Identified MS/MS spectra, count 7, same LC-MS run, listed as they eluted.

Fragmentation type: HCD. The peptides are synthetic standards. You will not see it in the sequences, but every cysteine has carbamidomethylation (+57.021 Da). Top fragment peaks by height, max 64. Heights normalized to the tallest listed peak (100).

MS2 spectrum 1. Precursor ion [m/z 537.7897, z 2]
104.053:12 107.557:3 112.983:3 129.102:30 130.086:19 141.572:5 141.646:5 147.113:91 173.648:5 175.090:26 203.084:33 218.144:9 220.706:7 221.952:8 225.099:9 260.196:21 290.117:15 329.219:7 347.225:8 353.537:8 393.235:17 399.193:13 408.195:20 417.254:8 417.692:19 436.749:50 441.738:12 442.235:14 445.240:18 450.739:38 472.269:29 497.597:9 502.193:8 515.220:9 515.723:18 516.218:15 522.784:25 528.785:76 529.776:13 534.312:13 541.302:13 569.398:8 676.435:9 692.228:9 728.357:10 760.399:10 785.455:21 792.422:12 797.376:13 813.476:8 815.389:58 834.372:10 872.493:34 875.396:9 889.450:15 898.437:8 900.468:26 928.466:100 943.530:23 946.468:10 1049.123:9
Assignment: MASPRGQSIK, probability 99%
Fragment annotation:
928.466: b9
147.113: y1
528.785: precursor-H2O^2+
815.389: b8
436.749: y8^2+
872.493: y8
203.084: b2
129.102: y1-H2O
472.269: y9^2+
175.090: a2
900.468: a9
943.530: y9
260.196: y2
785.455: y7
408.195: b8^2+
130.086: y1-NH3
393.235: y7^2+
290.117: b3
399.193: b8-H2O^2+
797.376: b8-H2O
104.053: imm. M
728.357: b7
347.225: y3
329.219: y3-H2O

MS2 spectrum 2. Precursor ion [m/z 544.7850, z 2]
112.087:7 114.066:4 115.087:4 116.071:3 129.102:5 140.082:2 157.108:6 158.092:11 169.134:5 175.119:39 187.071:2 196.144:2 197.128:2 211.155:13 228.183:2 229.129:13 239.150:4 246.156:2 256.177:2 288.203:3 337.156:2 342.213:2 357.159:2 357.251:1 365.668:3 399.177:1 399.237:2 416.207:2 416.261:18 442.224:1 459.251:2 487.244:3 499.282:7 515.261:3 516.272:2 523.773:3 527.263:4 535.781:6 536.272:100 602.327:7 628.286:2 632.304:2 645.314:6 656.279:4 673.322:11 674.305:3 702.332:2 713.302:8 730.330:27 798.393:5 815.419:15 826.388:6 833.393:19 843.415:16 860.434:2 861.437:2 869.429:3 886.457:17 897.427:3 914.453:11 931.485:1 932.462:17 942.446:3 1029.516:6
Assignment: RVCAGEGLAR, probability 99%
Fragment annotation:
536.272: precursor-NH3^2+
175.119: y1
730.330: b7
833.393: y8
416.261: y4
932.462: y9
886.457: a9
843.415: b8
815.419: a8
229.129: y2-NH3
914.453: b9
158.092: y1-NH3
713.302: b7-NH3
602.327: y6
112.087: imm. R-NH3
157.108: y1-H2O
535.781: precursor-H2O^2+
826.388: b8-NH3
656.279: b6-NH3
239.150: b2-NH3
365.668: b7^2+
487.244: b4
897.427: b9-NH3
246.156: y2
702.332: a7
337.156: b6^2+
357.159: b7-NH3^2+
228.183: a2
399.237: y4-NH3
256.177: b2
342.213: y3-NH3
187.071: int. GE
416.207: b3
459.251: a4
399.177: b3-NH3

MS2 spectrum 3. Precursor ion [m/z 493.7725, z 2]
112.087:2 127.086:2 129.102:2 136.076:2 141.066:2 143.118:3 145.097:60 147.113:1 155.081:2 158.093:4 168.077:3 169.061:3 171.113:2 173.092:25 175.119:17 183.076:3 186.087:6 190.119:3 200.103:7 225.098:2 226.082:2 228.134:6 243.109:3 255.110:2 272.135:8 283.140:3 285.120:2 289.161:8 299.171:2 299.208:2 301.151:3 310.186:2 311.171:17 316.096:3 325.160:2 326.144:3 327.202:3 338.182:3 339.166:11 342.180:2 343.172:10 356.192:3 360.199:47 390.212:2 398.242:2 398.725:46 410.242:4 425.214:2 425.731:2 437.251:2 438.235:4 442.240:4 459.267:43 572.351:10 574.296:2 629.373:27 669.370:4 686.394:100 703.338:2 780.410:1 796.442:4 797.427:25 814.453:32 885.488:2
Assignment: TAQGGLVANR, probability 99%
Fragment annotation:
686.394: y7
145.097: a2
360.199: y3
459.267: y4
814.453: y8
629.373: y6
797.427: y8-NH3
173.092: b2
175.119: y1
572.351: y5
343.172: y3-NH3
289.161: y2
272.135: y2-NH3
200.103: int. AQ
228.134: int. GGL
186.087: int. QG
158.093: y1-NH3
669.370: y7-NH3
442.240: y4-NH3
327.202: int. GGLV
301.151: b3
143.118: int. GL-CO
243.109: int. QGG
283.140: b3-H2O
356.192: int. QGGL
885.488: y9
171.113: int. GL
155.081: b2-H2O
112.087: imm. R-NH3
398.242: int. LVAN

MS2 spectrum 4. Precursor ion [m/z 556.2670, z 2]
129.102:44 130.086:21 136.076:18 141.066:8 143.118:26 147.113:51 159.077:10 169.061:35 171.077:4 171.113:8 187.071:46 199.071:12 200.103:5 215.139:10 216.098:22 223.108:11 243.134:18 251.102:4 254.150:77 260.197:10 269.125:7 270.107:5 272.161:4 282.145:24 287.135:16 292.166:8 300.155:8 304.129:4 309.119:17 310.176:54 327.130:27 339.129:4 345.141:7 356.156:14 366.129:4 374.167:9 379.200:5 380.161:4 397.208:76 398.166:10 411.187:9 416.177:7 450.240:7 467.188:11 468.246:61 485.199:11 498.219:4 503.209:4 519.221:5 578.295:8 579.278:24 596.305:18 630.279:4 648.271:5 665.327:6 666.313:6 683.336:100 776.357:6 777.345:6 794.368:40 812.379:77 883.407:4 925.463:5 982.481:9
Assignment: EGIESQASYK, probability 99%
Fragment annotation:
683.336: y6
812.379: y7
397.208: y3
468.246: y4
310.176: y2
147.113: y1
187.071: b2
129.102: y1-H2O
794.368: y7-H2O
169.061: b2-H2O
327.130: int. ESQ-H2O
143.118: int. GI-CO
282.145: b3-H2O
579.278: y5-NH3
216.098: int. SQ
130.086: y1-NH3
596.305: y5
136.076: imm. Y
243.134: int. IE
287.135: int. SQA
223.108: int. SY-CO
215.139: int. IE-CO
159.077: a2
982.481: y9
411.187: b4-H2O
374.167: int. SQAS
300.155: b3
578.295: y5-H2O
292.166: y2-H2O
171.113: int. GI
416.177: int. ESQA
450.240: y4-H2O
345.141: int. ESQ
269.125: int. SQA-H2O
665.327: y6-H2O
666.313: y6-NH3
925.463: y8
379.200: y3-H2O
200.103: int. QA
272.161: a3
251.102: int. SY
498.219: b5-H2O

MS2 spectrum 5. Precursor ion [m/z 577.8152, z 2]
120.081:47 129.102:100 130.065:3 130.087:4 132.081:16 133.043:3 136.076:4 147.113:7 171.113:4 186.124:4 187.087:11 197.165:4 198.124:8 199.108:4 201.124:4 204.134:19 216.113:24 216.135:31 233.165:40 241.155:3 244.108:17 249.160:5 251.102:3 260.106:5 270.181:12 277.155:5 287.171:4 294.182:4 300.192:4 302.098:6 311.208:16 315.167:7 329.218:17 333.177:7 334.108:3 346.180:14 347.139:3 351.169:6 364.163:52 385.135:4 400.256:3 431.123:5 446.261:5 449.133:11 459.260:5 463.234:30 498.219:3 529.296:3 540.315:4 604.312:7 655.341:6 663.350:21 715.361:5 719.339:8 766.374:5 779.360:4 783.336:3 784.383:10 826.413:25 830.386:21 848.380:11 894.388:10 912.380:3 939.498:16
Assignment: SKLYSIVCGK, probability 99%
Fragment annotation:
129.102: y1-H2O
364.163: y3
216.135: b2
463.234: y4
826.413: y7
663.350: y6
204.134: y2
329.218: b3
311.208: b3-H2O
939.498: y8
198.124: b2-H2O
147.113: y1
130.087: y1-NH3
136.076: imm. Y
186.124: y2-H2O
300.192: int. SIV
199.108: b2-NH3
347.139: y3-NH3
133.043: imm. C(cam)

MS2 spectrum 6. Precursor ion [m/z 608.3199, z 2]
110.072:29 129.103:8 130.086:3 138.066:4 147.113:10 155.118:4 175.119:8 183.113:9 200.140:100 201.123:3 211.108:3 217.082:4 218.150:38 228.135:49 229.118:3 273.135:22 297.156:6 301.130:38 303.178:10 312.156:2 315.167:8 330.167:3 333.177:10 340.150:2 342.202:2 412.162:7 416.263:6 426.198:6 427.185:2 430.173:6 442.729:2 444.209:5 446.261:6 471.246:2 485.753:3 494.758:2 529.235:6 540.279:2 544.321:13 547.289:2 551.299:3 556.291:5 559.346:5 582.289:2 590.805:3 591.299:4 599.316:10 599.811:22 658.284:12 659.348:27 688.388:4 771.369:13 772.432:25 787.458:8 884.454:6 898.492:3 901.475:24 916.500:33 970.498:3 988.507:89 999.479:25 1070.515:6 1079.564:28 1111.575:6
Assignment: NLSELDQIQR, probability 99%
Fragment annotation:
200.140: a2
988.507: y8
228.135: b2
659.348: y5
772.432: y6
901.475: y7
599.811: precursor-NH3^2+
544.321: y4
303.178: y2
599.316: precursor-H2O^2+
183.113: int. LS-H2O
315.167: b3
175.119: y1
884.454: y7-NH3
416.263: y3
297.156: b3-H2O
426.198: b4-H2O
444.209: b4
217.082: int. SE
970.498: y8-H2O
330.167: int. LSE
201.123: int. LS
229.118: int. LD
485.753: y8-H2O^2+
211.108: b2-NH3
551.299: y9^2+
494.758: y8^2+
312.156: int. LSE-H2O
442.729: y7-NH3^2+
427.185: b4-NH3

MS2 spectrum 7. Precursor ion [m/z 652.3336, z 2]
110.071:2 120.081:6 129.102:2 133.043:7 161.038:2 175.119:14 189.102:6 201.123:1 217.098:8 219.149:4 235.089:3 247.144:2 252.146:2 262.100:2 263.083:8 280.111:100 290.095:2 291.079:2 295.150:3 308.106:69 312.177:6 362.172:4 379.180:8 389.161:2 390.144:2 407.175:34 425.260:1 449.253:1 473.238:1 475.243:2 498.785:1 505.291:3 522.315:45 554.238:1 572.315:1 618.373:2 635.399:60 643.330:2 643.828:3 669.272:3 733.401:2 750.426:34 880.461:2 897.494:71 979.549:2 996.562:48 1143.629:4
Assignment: CFVFDLPIHR, probability 99%
Fragment annotation:
280.111: a2
897.494: y7
308.106: b2
635.399: y5
996.562: y8
522.315: y4
407.175: b3
750.426: y6
175.119: y1
379.180: a3
133.043: a1
120.081: imm. F
312.177: y2
362.172: int. VFD
1143.629: y9
219.149: int. FV-CO
295.150: y2-NH3
669.272: b5
505.291: y4-NH3
247.144: int. FV
880.461: y7-NH3
290.095: b2-H2O
618.373: y5-NH3
389.161: b3-H2O
643.330: precursor-H2O^2+
733.401: y6-NH3
110.071: imm. H
449.253: y7^2+
498.785: y8^2+
425.260: y3
473.238: int. FDLP
554.238: b4
572.315: y9^2+